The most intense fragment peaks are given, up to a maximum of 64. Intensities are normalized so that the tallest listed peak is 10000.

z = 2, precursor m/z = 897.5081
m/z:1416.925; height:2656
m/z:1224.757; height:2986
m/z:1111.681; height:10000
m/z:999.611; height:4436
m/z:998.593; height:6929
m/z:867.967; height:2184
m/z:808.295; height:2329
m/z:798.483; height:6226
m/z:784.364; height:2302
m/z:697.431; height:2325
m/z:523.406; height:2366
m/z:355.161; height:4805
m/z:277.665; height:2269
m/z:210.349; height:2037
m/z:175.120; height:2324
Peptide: GSPAADAILTVTPAAAVLR - probable, 90%
Modifications: none | Calculated mass: 1793.0047 Da | Error: -1.7 ppm | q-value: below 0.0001 | Protein: Protein ELFN1 (ELFN1, P0C7U0) | Position in protein: 673-691
Ions assigned:
m/z:1416.925; height:2656; assignment:unknown
m/z:1224.757; height:2986; assignment:y12
m/z:1111.681; height:10000; assignment:y11
m/z:999.611; height:4436; assignment:unknown
m/z:998.593; height:6929; assignment:y10
m/z:867.967; height:2184; assignment:unknown
m/z:808.295; height:2329; assignment:unknown
m/z:798.483; height:6226; assignment:y8
m/z:784.364; height:2302; assignment:unknown
m/z:697.431; height:2325; assignment:y7
m/z:523.406; height:2366; assignment:unknown
m/z:355.161; height:4805; assignment:int. PAAD
m/z:277.665; height:2269; assignment:unknown
m/z:210.349; height:2037; assignment:unknown
m/z:175.120; height:2324; assignment:y1

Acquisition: Sample source (organism): Homo sapiens. The sample: material: retinal pigment epithelium, organelle-enriched fraction; clinical group: no AMD (Minnesota Grading System stage 1). The proteins had been digested by trypsin. Mass spectrometer used: Orbitrap Fusion Lumos.